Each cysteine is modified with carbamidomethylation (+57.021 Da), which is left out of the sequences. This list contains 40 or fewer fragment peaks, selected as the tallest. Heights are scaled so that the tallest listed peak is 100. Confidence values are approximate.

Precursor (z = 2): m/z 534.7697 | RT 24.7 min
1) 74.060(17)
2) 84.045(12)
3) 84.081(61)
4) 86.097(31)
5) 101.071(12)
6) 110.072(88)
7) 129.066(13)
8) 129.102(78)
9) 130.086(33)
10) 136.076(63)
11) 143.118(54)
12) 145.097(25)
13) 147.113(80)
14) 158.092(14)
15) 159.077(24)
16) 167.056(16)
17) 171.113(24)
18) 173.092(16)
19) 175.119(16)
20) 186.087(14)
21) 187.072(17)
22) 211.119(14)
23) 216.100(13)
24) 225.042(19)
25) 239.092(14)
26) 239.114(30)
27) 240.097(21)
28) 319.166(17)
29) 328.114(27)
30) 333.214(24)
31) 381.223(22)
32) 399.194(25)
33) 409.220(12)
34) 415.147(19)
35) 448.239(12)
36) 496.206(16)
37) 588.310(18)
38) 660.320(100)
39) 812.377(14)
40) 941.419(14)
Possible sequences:
  GLTHPDDSVK 99%
Chemical formula: C45H73N13O17
Calculated mass: 1067.5247 Da
Precursor mass error: +0.1 ppm
Share of listed intensity explained: 66%
Protein match: 26S proteasome non-ATPase regulatory subunit 5 (Psmd5, Q8BJY1)
Protein positions: 91-100
Protein's organism: Mus musculus
Observed mass: 1067.525 Da
Order not shown by the fragments: G1-L2, P5-D6, S8-V9
Fragment annotation:
1) 74.060(17) [imm(T)]
2) 84.045(12) [none]
3) 84.081(61) [imm(K-17)]
4) 86.097(31) [imm(L/I)]
5) 101.071(12) [none]
6) 110.072(88) [imm(H)]
7) 129.066(13) [none]
8) 129.102(78) [y1-18]
9) 130.086(33) [y1-17]
10) 136.076(63) [none]
11) 143.118(54) [a2]
12) 145.097(25) [none]
13) 147.113(80) [y1]
14) 158.092(14) [none]
15) 159.077(24) [none]
16) 167.056(16) [none]
17) 171.113(24) [b2]
18) 173.092(16) [none]
19) 175.119(16) [none]
20) 186.087(14) [none]
21) 187.072(17) [none]
22) 211.119(14) [internal-TH-28]
23) 216.100(13) [none]
24) 225.042(19) [none]
25) 239.092(14) [none]
26) 239.114(30) [internal-TH]
27) 240.097(21) [none]
28) 319.166(17) [none]
29) 328.114(27) [internal-PDD]
30) 333.214(24) [y3]
31) 381.223(22) [a4]
32) 399.194(25) [y7^2+]
33) 409.220(12) [b4]
34) 415.147(19) [internal-PDDS]
35) 448.239(12) [y4]
36) 496.206(16) [none]
37) 588.310(18) [none]
38) 660.320(100) [y6]
39) 812.377(14) [none]
40) 941.419(14) [none]

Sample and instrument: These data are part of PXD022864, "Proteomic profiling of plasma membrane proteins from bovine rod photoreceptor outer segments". Organisms in this study: Bos taurus and Mus musculus. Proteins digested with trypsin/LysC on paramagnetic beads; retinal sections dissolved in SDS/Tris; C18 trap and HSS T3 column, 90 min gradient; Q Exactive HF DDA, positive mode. The sample: material: retina serial section; section number: 6. The digestion used trypsin. The mass spectrometer used was Q Exactive HF, with HCD as the fragmentation method.